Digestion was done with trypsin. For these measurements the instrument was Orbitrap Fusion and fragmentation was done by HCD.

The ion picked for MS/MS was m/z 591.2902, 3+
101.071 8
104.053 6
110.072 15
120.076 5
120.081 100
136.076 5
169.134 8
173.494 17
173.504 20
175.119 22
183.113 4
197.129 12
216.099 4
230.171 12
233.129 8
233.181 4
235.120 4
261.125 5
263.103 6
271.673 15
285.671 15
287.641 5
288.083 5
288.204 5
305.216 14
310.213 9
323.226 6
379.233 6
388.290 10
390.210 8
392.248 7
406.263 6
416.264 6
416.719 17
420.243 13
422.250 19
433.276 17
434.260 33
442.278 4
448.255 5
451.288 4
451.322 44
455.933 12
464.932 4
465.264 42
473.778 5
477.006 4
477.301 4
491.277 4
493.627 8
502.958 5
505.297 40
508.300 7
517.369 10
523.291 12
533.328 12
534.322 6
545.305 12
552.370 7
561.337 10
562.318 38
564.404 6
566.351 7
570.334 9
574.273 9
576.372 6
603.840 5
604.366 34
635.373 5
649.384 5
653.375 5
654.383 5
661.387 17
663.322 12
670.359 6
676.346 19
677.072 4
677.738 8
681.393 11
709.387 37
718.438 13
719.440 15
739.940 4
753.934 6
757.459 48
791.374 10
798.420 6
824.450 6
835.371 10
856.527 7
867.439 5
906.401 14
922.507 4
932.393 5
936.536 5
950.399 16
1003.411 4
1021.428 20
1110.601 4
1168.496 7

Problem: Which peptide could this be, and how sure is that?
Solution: (tmtpro)-EAVFDDDMEQLR
Estimated probability: 99%

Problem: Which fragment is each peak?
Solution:
101.071	imm. Q
104.053	imm. M
120.081	imm. F
175.119	y1
288.204	y2
305.216	cleaved tag
406.263	a1
416.264	y3
434.260	b1
477.301	a2
505.297	b2
545.305	y4
576.372	a3
604.366	b3
676.346	y5
791.374	y6
906.401	y7
1003.411	y8-H2O
1021.428	y8
1168.496	y9
Probable second peptide in the scan: (tmtpro)-AGHFDK(tmtpro)EIVPVLVSSR [z=4] - b2 433.276, y4 448.255, y5 561.337, b3 570.334, y7 757.459, y8 856.527